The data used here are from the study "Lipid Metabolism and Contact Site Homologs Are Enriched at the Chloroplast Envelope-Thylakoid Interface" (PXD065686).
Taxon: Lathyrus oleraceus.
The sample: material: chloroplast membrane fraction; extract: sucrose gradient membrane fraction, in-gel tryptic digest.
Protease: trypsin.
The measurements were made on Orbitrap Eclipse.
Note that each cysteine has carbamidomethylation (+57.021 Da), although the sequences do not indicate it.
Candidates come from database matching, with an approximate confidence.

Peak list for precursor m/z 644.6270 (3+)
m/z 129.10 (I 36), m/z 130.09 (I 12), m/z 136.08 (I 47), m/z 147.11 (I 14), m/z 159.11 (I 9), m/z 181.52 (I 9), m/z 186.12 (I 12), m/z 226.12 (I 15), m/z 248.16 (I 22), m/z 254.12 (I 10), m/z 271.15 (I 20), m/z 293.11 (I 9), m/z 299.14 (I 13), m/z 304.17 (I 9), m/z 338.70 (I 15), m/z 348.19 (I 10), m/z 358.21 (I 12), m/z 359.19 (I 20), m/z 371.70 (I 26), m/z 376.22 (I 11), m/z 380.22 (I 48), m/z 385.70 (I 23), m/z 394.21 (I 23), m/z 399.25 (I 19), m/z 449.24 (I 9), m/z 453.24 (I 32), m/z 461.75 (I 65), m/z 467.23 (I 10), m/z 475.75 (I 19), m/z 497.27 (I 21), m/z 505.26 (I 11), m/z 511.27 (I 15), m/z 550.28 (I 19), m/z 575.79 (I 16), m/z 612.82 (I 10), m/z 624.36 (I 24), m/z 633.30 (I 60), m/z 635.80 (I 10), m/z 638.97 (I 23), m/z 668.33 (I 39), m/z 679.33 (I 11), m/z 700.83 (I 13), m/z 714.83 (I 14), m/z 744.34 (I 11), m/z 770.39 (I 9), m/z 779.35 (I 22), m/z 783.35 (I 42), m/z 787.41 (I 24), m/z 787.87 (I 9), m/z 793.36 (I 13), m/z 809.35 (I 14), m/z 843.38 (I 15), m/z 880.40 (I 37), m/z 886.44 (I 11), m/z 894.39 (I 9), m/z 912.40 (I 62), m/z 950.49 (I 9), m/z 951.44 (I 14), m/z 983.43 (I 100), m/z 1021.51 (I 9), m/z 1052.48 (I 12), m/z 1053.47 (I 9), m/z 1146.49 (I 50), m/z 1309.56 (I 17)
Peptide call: GKFEEM[+15.9949]AATASNETTSNK
Reliability: 90%
PTMs: oxidation on M6 | Formula: C78H126N22O33S | Share of listed intensity explained: 16% | Protein match: SET domain-containing protein (KIW84_053072, A0A9D4WTY8) | Position in protein: 385-402 | Taxon: Pisum sativum | Residues the ladder does not order: G1-K2, F3-A7, S16-N17
Peak assignments: y1-H2O (129.10), y1-NH3 (130.09), y1 (147.11), b2 (186.12), y3 (348.19), y4 (449.24), y5 (550.28), y6 (679.33), y7 (793.36), b7 (809.35), b8 (880.40), y9 (951.44), b10 (1052.48)